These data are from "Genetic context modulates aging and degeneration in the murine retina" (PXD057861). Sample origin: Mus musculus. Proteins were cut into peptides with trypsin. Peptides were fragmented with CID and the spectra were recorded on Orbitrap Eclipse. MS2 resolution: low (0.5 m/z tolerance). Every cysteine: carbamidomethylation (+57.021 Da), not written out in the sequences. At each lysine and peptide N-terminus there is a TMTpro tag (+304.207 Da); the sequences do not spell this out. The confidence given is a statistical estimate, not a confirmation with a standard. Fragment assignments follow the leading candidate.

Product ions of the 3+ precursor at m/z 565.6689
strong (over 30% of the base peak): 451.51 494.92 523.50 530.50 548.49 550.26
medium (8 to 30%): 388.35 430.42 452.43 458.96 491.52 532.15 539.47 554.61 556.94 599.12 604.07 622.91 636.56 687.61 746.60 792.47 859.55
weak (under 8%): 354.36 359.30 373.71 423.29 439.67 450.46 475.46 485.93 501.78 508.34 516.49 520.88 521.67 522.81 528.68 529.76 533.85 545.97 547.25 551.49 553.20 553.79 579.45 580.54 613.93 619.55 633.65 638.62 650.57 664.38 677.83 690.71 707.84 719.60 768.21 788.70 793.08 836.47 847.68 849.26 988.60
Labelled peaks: 451.51: y1+ +K | 636.56: y3+ +AN | 836.47: y5+ +EA | 475.46: y6++ +I | 539.47: y7++ +Q | 746.60: b4+ | 859.55: b5+ +I | 430.42: b5++ | 988.60: b6+ +E | 494.92: b6++ | 530.50: b7++ +A | 622.91: b9++ +AN | 548.49: y2-NH3+ | 556.94: b8-H2O++ | 452.43: y1+ M+1
Rank 1: LEAQIEAANK 0.99
PTMs: only the fixed ones | Chemical formula: C62[13C]14H129N15[15N]4O23 | Error: -0.7 ppm | Cleavages seen: 6 of 9 | Protein match: Myosin-10 (Myh10, Q61879) | Taxon: Mus musculus | Measured neutral mass: 1693.985 Da | Cleavage: one end was not made by the enzyme | Order not shown by the fragments: L1-A3, A8-N9